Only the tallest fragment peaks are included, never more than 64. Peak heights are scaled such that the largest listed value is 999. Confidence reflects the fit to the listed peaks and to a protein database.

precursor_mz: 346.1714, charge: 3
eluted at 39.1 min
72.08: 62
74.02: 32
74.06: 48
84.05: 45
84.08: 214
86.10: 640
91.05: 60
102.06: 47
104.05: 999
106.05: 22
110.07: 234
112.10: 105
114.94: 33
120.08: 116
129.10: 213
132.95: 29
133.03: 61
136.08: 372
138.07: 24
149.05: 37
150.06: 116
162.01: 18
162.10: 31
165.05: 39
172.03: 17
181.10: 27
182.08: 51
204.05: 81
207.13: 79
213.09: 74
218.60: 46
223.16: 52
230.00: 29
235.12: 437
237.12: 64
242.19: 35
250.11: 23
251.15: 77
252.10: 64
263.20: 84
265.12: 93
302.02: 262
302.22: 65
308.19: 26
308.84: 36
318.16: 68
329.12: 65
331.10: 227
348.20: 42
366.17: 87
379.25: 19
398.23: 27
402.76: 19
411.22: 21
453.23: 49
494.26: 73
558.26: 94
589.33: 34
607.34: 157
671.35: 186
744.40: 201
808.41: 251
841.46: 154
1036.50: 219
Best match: MPHIKTYM[+15.9949], 99%
Mods: oxidation on M8 | Calculated mass: 1035.4882 Da | Bonds covered: 6 of 7 | From protein: Tyrosyl-DNA phosphodiesterase 1 (TDP1, Q9NUW8) | Residues whose order the peaks leave open: Y7-M8
Fragment ions: 74.06 immonium T, 84.08 immonium K-NH3, 86.10 immonium L/I, 102.06 y1-CH4SO+, 104.05 immonium M, 110.07 immonium H, 136.08 immonium Y, 207.13 internal-PH-CO, 223.16 internal-HI-CO, 235.12 internal-PH, 242.19 internal-IK, 251.15 internal-HI, 265.12 y2-CH4SO+, 329.12 y2+, 348.20 internal-PHI, 366.17 b3+, 379.25 internal-HIK, 453.23 y7++, 494.26 y4-CH4SO+, 558.26 y4+, 589.33 b5-H2O+, 607.34 b5+, 671.35 y5+, 808.41 y6+, 841.46 y7-CH4SO+, 1036.50 precursor+

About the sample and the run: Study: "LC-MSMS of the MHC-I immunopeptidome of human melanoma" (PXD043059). Source organism: Homo sapiens. Experimental condition: extract: MHC class I immunoprecipitated peptides. No digest: the peptides were measured without adding a protease. The instrument was orbitrap.